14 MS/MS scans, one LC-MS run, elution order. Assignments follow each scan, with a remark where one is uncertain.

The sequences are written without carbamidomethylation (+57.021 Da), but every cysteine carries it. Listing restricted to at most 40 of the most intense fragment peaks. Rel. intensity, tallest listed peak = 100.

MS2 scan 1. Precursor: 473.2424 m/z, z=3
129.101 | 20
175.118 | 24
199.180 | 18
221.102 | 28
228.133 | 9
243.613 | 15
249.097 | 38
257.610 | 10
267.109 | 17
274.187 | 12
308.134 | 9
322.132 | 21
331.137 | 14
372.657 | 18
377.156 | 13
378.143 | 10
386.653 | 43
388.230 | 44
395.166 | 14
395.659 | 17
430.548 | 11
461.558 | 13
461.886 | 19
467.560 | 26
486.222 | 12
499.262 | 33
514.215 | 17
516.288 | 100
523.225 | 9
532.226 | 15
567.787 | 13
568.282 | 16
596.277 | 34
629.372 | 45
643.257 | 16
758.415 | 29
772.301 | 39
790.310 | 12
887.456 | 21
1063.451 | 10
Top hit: LLKEEEDEKER (highly likely, 90%)
Matched intensity: 15%
Bond coverage: 3 of 10
Protein: Microfibrillar-associated protein 3-like (MFAP3L, O75121)
Protein's organism: Homo sapiens
Measured neutral mass: 1416.705 Da
Residues whose order the peaks leave open: E4-E10
Peak identities:
y1 175.118
a2 199.180
prec-NH3^3+ 467.560
y8-H2O^2+ 523.225
y8^2+ 532.226
y9^2+ 596.277
y8 1063.451
Further peaks fit a co-eluting peptide: EHQHEEIQNVR (3+, m/z 473.56): b2 267.109, y2 274.187, y3 388.230, b3 395.166, y4 516.288, y5 629.372, y6 758.415, b6 790.310, y7 887.456

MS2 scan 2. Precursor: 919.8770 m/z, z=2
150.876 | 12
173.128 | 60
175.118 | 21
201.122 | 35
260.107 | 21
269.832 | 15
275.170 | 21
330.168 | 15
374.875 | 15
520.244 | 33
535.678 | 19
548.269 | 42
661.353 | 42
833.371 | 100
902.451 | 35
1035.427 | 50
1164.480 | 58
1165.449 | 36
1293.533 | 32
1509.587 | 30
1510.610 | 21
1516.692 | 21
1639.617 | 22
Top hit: SLETDEEDSPSEGNSSR (almost certain, 99%)
Matched intensity: 57%
Bond coverage: 8 of 16
Protein: 1-phosphatidylinositol 4,5-bisphosphate phosphodiesterase epsilon-1 (PLCE1, Q9P212)
Protein's organism: Homo sapiens
Measured neutral mass: 1837.739 Da
Residues whose order the peaks leave open: S1-L2, T4-D5, D8-S9, P10-E12, G13-S16
Peak identities:
a2 173.128
y1 175.118
b2 201.122
b3 330.168
y5 520.244
y8 833.371
y10 1035.427
y11 1164.480
y12 1293.533
y14 1509.587

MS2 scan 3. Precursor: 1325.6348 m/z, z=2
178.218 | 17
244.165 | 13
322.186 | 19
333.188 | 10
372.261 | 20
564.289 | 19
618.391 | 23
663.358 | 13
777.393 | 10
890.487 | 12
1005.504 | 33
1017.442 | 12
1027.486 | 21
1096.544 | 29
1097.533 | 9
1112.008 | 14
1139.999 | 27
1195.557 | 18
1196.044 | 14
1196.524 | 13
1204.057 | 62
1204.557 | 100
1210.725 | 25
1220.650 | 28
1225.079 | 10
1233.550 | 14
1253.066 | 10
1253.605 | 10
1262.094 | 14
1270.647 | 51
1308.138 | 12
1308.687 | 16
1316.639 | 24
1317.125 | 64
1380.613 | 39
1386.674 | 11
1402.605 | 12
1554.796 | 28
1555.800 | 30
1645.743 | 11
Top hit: LAHGGQVNLDMEDHRDEDFVKPK (highly likely, 90%)
Matched intensity: 65%
Bond coverage: 11 of 22
Protein: NSFL1 cofactor p47 (NSFL1C, Q9UNZ2)
Protein's organism: Homo sapiens
Measured neutral mass: 2649.255 Da
Residues whose order the peaks leave open: L1-A2, G4-Q6, M11-D13, H14-D18, F19-V20, P22-K23
Peak identities:
y2 244.165
b3 322.186
y3 372.261
b6 564.289
y5 618.391
b7 663.358
b8 777.393
b9 890.487
b10 1005.504
b20^2+ 1139.999
b21-NH3^2+ 1195.557
b21^2+ 1204.057
b21^2+ isotope 1204.557
y21-NH3^2+ 1225.079
y21^2+ 1233.550
y10-NH3 1253.605
y10 1270.647
prec-H2O^2+ 1316.639
prec-NH3^2+ 1317.125
b13 1380.613
y13 1645.743

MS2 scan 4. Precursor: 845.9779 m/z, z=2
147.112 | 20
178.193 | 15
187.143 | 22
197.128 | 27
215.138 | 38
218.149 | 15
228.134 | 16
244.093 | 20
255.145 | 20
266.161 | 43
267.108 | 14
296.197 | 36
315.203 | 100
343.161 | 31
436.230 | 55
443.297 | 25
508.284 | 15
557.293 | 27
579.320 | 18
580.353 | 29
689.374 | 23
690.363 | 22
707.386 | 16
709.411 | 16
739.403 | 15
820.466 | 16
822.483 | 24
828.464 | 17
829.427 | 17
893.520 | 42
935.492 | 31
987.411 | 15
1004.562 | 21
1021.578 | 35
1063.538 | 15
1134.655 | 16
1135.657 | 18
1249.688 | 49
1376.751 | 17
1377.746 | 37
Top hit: LTVQDIQALEHKPAK (almost certain, 99%)
Matched intensity: 71%
Bond coverage: 12 of 14
Protein: Peroxisome assembly protein 12 (PEX12, O00623)
Protein's organism: Homo sapiens
Measured neutral mass: 1689.941 Da
Residues whose order the peaks leave open: L1-T2, L9-E10
Peak identities:
y1 147.112
a2 187.143
b2-H2O 197.128
b2 215.138
y2 218.149
int VQ 228.134
int QD 244.093
int HK 266.161
int EH 267.108
b3-H2O 296.197
y3 315.203
int VQD 343.161
y4 443.297
int LEHK 508.284
b5 557.293
y5 580.353
y12^2+ 689.374
y7 822.483
y8 893.520
y9 1021.578
y10 1134.655
y10 isotope 1135.657
y11 1249.688
b12 1376.751
y12 1377.746

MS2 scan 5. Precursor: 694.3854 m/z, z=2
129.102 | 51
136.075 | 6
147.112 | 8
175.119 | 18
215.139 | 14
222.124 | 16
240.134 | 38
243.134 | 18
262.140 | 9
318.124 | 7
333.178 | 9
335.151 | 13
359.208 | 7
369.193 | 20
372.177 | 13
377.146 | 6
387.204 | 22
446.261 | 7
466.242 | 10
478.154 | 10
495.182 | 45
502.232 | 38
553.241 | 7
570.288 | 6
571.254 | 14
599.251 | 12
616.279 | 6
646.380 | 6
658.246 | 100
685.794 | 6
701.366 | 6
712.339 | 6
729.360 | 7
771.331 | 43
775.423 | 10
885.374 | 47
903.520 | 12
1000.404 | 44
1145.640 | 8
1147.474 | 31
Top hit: LEELKESILADK (highly likely, 90%)
Matched intensity: 22%
Bond coverage: 9 of 11
Protein: 26S proteasome non-ATPase regulatory subunit 10 (PSMD10, O75832)
Protein's organism: Homo sapiens
Measured neutral mass: 1386.756 Da
Residues whose order the peaks leave open: L1-E2, S7-I8
Peak identities:
y1-H2O 129.102
y1 147.112
a2 215.139
b2 243.134
y2 262.140
y3 333.178
b3 372.177
y4 446.261
y6 646.380
y7 775.423
y8 903.520
y10 1145.640

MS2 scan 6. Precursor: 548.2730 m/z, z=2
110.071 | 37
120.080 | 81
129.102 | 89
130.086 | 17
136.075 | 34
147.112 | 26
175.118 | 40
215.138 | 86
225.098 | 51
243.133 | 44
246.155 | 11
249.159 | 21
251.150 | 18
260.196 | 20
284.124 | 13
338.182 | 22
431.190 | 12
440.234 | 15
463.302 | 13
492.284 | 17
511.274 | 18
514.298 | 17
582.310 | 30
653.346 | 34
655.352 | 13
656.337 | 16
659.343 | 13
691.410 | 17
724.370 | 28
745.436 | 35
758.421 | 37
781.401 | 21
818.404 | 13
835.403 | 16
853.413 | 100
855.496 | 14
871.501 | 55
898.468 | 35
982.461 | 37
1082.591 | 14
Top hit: LEETMTMLK (almost certain, 99%)
Matched intensity: 39%
Bond coverage: 6 of 8
Protein: Glucoside xylosyltransferase 1 (GXYLT1, Q4G148)
Protein's organism: Homo sapiens
Measured neutral mass: 1094.531 Da
Residues whose order the peaks leave open: T4-M5, T6-M7
Peak identities:
y1-H2O 129.102
y1-NH3 130.086
y1 147.112
a2 215.138
b2 243.133
y2 260.196
y4 492.284
y6 724.370
y7-H2O 835.403
y7 853.413
y8 982.461

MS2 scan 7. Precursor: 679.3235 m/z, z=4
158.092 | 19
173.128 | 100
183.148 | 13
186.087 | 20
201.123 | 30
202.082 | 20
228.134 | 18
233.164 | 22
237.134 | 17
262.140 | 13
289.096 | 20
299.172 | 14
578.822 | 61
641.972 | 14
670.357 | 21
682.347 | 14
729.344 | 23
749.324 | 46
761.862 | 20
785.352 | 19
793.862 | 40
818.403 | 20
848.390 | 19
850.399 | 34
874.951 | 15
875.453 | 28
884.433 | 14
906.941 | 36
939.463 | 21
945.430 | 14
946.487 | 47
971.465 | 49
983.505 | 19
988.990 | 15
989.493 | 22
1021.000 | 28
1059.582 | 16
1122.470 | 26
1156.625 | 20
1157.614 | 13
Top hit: SIANCQVELLENCGHSVVM[+15.9949]ERPR (highly likely, 90%)
Matched intensity: 49%
Bond coverage: 7 of 22
Protein: Monoacylglycerol lipase ABHD6 (ABHD6, Q9BV23)
Protein's organism: Homo sapiens
Measured neutral mass: 2713.265 Da
Residues whose order the peaks leave open: S1-I2, A3-Q6, N12-R23
Peak identities:
y1-NH3 158.092
a2 173.128
b2 201.123
int IAN 299.172
y12^2+ 729.344
y13-CH4SO^2+ 761.862
y13-NH3^2+ 785.352
y13^2+ 793.862
y14-CH4SO^2+ 818.403
y14^2+ 850.399
y15-CH4SO^2+ 874.951
y15-CH4SO^2+ isotope 875.453
y15^2+ 906.941
y16-CH4SO^2+ 939.463
y16^2+ 971.465
y17^2+ 1021.000

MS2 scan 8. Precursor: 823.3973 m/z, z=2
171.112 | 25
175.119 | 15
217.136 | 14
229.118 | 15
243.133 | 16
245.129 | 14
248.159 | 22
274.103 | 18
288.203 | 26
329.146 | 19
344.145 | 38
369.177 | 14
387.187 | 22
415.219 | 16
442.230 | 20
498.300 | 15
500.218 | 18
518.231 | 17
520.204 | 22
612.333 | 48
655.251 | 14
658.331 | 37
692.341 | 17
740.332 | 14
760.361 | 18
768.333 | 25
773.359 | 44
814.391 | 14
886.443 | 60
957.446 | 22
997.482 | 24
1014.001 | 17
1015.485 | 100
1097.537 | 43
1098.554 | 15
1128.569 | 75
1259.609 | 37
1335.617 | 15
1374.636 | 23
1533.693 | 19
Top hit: IGTDMLELDCHITK (almost certain, 99%)
Matched intensity: 60%
Bond coverage: 10 of 13
Protein: Lysophospholipase D GDPD1 (GDPD1, Q8N9F7)
Protein's organism: Homo sapiens
Measured neutral mass: 1644.780 Da
Residues whose order the peaks leave open: I1-G2, H11-I12, T13-K14
Peak identities:
b2 171.112
int ML-CO 217.136
int LD 229.118
int LE 243.133
int ML 245.129
y2 248.159
int GTD 274.103
b4-H2O 369.177
b4 387.187
y4 498.300
b5-H2O 500.218
b5 518.231
y5 658.331
y6 773.359
prec-H2O^2+ 814.391
y7 886.443
y8-H2O 997.482
y8 1015.485
y9 1128.569
y10 1259.609
y11 1374.636

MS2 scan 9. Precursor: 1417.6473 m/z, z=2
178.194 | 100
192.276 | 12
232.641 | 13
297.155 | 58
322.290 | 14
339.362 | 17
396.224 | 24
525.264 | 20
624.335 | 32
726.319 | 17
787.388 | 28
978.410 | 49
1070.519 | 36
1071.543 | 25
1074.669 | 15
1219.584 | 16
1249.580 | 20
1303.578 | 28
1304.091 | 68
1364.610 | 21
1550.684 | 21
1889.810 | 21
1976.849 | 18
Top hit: LDPAQVYASGPNAWDTAVHDASEEYK (highly likely, 90%)
Matched intensity: 63%
Bond coverage: 11 of 25
Protein: Transmembrane protein 222 (TMEM222, Q9H0R3)
Protein's organism: Homo sapiens
Measured neutral mass: 2833.280 Da
Residues whose order the peaks leave open: L1-D2, P3-Q5, G10-A13, T16-V18, H19-D20, A21-K26
Peak identities:
int PAQ 297.155
int PAQV 396.224
b5 525.264
b6 624.335
y6 726.319
b7 787.388
y8 978.410
y11 1249.580
y24^2+ 1303.578
y24^2+ isotope 1304.091
y12 1364.610
y13 1550.684
y17 1889.810
y18 1976.849

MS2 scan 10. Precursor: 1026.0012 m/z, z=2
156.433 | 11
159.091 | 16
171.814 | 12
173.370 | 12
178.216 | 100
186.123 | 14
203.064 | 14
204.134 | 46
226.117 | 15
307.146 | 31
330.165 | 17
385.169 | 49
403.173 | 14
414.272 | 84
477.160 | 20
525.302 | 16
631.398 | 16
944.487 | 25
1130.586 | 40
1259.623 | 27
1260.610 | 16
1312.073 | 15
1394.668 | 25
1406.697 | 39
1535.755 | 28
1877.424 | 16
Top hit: DSLSLEFESVCLEQPIGK (highly likely, 90%)
Matched intensity: 54%
Bond coverage: 7 of 17
Protein: Rhodopsin kinase GRK1 (GRK1, Q15835)
Protein's organism: Homo sapiens
Measured neutral mass: 2049.988 Da
Residues whose order the peaks leave open: D1-S2, L3-E6, S9-V10, C11-Q14, P15-I16, G17-K18
Peak identities:
y2-H2O 186.123
b2 203.064
y2 204.134
int QP 226.117
int SLE 330.165
b4-H2O 385.169
y4 414.272
y5-NH3 525.302
y8 944.487
y10 1130.586
y11 1259.623
y12 1406.697

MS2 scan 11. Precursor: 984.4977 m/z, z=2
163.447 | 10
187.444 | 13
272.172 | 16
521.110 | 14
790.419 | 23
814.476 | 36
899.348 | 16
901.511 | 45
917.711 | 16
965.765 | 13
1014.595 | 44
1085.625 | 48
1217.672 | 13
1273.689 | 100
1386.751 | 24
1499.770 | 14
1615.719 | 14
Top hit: YGMTEIGMALSGPLTTAVR (highly likely, 90%)
Matched intensity: 65%
Bond coverage: 6 of 18
Protein: Malonate--CoA ligase ACSF3, mitochondrial (ACSF3, Q4G176)
Protein's organism: Homo sapiens
Measured neutral mass: 1966.981 Da
Residues whose order the peaks leave open: Y1-E5, G7-M8, G12-R19
Peak identities:
y8 814.476
y9 901.511
y10 1014.595
y11 1085.625
y13 1273.689
y14 1386.751

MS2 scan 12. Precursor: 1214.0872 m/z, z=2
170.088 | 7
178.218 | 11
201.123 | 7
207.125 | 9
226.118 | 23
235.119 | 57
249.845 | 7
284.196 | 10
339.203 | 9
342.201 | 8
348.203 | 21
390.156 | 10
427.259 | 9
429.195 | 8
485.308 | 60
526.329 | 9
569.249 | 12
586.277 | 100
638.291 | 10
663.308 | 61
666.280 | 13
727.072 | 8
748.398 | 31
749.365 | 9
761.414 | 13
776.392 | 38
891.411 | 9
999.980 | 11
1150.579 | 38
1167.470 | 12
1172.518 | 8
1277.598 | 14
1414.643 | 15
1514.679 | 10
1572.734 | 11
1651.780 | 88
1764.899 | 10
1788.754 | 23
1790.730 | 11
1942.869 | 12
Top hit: DIAEPHIPCLMPEYFEPQIK (highly likely, 90%)
Matched intensity: 62%
Bond coverage: 6 of 19
Protein: Small ribosomal subunit protein mS39 (PTCD3, Q96EY7)
Protein's organism: Homo sapiens
Measured neutral mass: 2426.160 Da
Residues whose order the peaks leave open: D1-E4, P5-H6, P8-M11, P12-Y14, F15-E16, P17-K20
Peak identities:
a2 201.123
int PH-CO 207.125
int PQ 226.118
int PH 235.119
int PQI 339.203
int PHI 348.203
b4 429.195
y4 485.308
b6 663.308
int PEYFE 666.280
a7 748.398
y6 761.414
b7 776.392
y16^2+ 999.980
y9 1150.579
b11 1277.598
y13 1651.780
b16 1942.869

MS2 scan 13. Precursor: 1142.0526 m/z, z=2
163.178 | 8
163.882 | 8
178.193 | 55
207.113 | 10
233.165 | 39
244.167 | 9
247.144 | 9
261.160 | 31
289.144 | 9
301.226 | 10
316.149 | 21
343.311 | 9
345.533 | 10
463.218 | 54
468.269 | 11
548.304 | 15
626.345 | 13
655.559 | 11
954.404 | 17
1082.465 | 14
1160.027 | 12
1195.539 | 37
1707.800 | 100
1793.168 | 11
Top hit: FLSDIPSSQILQEEMTWMK (highly likely, 90%)
Matched intensity: 60%
Bond coverage: 6 of 18
Protein: Ethanolamine kinase 1 (ETNK1, Q9HBU6)
Protein's organism: Homo sapiens
Measured neutral mass: 2282.091 Da
Residues whose order the peaks leave open: F1-L2, S3-D4, P6-I10, E13-K19
Peak identities:
a2 233.165
b2 261.160
int LSD 316.149
b4 463.218
y7 954.404
y8 1082.465
y9 1195.539
y14 1707.800

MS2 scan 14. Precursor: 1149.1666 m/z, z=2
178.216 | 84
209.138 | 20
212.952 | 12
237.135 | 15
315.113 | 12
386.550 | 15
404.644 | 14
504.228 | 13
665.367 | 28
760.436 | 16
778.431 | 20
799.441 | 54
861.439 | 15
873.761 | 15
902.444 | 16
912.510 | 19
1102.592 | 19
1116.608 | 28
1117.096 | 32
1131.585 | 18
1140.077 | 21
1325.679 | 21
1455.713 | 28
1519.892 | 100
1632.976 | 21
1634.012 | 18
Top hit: HVSILDLPGNILIIPQATLGGR (about even, 60%)
Measured neutral mass: 2296.319 Da
Peak identities:
a2 209.138
b2 237.135
b6 665.367
b7-H2O 760.436
b7 778.431
y8 799.441
y9 912.510
y15 1519.892
y16 1632.976

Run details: This one is from Homo sapiens. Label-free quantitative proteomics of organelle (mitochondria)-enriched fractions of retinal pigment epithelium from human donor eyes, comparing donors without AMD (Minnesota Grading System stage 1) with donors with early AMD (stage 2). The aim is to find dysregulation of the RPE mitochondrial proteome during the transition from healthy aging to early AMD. Experimental condition: material: retinal pigment epithelium, organelle-enriched fraction; clinical group: early AMD (Minnesota Grading System stage 2). Protease: trypsin. Recorded on Orbitrap Fusion Lumos.